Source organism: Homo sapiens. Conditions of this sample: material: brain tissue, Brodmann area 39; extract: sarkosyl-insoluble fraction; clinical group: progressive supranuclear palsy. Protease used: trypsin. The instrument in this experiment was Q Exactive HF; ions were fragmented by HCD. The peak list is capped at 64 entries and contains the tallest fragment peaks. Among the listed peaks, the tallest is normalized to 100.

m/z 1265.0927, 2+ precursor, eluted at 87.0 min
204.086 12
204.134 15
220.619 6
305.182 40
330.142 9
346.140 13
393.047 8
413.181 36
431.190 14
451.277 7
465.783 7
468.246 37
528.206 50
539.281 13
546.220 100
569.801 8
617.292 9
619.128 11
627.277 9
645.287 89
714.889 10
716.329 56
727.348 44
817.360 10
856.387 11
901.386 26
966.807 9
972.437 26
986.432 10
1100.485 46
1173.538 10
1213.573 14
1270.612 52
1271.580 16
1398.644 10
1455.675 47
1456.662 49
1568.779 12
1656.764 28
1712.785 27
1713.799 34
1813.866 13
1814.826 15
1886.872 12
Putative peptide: [Gln->pyro-Glu]-QAFTDVATGSLGQGLGAAC[Propionamide]GMAYTGK
Confidence: very strong
Intensity explained: 79% | Cleavages seen: 19 of 25 | Protein match: Transketolase (TKT, P29401) | Protein positions: 115-140 | Species: Homo sapiens | Residues whose order the peaks leave open: Q1-F3, G9-S10, G16-A17, G20-M21, G25-K26
Ion assignments:
y2 204.134
y3 305.182
y4 468.246
y5 539.281
y7 727.348
y8 901.386
y9 972.437
y11 1100.485
y12 1213.573
y13 1270.612
y14 1398.644
y15 1455.675
y16 1568.779
y18 1712.785
y19 1813.866
b3 330.142
b4 431.190
b5 546.220
b6 645.287
b7 716.329
b8 817.360
b4-H2O 413.181
b5-H2O 528.206
b6-H2O 627.277
b9-H2O 856.387
a6 617.292
y18 isotope 1713.799